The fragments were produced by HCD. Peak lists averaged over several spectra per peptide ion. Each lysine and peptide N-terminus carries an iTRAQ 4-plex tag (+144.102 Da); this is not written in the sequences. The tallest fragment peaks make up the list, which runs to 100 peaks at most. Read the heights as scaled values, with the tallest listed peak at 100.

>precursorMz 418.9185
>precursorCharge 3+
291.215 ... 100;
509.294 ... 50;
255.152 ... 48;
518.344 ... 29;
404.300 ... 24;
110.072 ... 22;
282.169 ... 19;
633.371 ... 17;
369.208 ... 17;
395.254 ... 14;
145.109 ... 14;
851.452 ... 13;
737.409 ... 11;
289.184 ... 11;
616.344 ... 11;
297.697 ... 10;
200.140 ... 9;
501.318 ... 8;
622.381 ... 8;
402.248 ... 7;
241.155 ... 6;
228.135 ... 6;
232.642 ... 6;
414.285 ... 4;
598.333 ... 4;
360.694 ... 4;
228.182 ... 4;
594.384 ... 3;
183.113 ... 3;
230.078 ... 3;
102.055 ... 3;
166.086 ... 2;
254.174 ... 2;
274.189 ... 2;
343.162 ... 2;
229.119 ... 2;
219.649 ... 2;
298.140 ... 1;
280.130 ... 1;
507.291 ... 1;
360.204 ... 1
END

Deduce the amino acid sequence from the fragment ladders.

Precursor m/z 418.9185, charge 3+, neutral mass 1253.734 Da.

y ions, from the C-terminus, starting at water plus a proton (19.018):
y1 291.215: +272.197 = K(+144.10)
y2 404.300: +113.085 = L/I
y3 518.344: +114.044 = N
y4 633.371: +115.027 = D
How far from the last y ion to MH+? 621.37 = a stretch of undetermined residues

The b ions, taken from the N-terminus, build up from a proton (1.007):
b1 282.169: +281.162 = H with the terminal +144.10
b2 395.254: +113.085 = L/I
b3 509.294: +114.040 = N
b4 622.381: +113.087 = L/I
b5 737.409: +115.028 = D
b6 851.452: +114.043 = N
Taking water and the last b ion from MH+ leaves 385.28 = a gap that may be K(+144.10) + L/I (this step gives no order)

The matched sequence, HINIDNIK, has a theoretical mass of 1253.734 Da. These steps cannot tell L from I.

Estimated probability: 0.99
Matched peaks:
* 110.072 = H immonium
* 145.109 = tag ion
* 200.140 = internal IN-28
* 228.135 = internal IN
* 229.119 = internal ID
* 230.078 = internal DN
* 254.174 = a1
* 255.152 = b3^2
* 274.189 = y1-17
* 282.169 = b1
* 291.215 = y1
* 343.162 = internal NID
* 360.204 = b5-18^2
* 360.694 = b5-17^2
* 369.208 = b5^2
* 395.254 = b2
* 404.300 = y2
* 501.318 = y3-17
* 509.294 = b3
* 518.344 = y3
* 594.384 = a4
* 616.344 = y4-17
* 622.381 = b4
* 633.371 = y4
* 737.409 = b5
* 851.452 = b6